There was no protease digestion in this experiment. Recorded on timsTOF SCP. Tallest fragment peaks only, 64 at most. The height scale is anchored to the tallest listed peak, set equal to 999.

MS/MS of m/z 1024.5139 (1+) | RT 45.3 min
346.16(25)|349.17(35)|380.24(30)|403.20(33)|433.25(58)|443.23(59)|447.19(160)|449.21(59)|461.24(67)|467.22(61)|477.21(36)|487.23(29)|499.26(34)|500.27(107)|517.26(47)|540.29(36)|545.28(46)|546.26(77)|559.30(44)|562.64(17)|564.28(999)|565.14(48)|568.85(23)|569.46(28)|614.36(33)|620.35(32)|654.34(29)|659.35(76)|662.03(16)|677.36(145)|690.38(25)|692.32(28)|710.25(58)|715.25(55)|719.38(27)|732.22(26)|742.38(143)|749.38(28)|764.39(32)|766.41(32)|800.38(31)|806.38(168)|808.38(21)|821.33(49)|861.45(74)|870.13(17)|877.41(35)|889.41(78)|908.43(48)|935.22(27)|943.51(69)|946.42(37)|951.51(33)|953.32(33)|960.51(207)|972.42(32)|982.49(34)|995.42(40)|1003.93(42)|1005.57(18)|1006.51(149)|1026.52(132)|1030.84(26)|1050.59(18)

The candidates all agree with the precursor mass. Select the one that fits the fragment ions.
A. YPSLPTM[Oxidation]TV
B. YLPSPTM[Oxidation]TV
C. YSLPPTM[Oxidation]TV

A - YPSLPTM[Oxidation]TV. For the b and y ions, the match counts are 8 for A, 6 for B and 6 for C.

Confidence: very high
Explained peaks:
  564.28 y5
  960.51 parent-CH4SO
  806.38 b7
  447.19 internal PTM[Oxidation]T
  1006.51 parent-H2O
  677.36 y6
  742.38 b7-CH4SO
  500.27 y5-CH4SO
  889.41 b8-H2O
  546.26 y5-H2O
  659.35 b6
  861.45 y8
  461.24 b4
  467.22 y4
  449.21 y4-H2O
  443.23 b4-H2O
  433.25 a4
  540.29 b5-H2O
  764.39 y7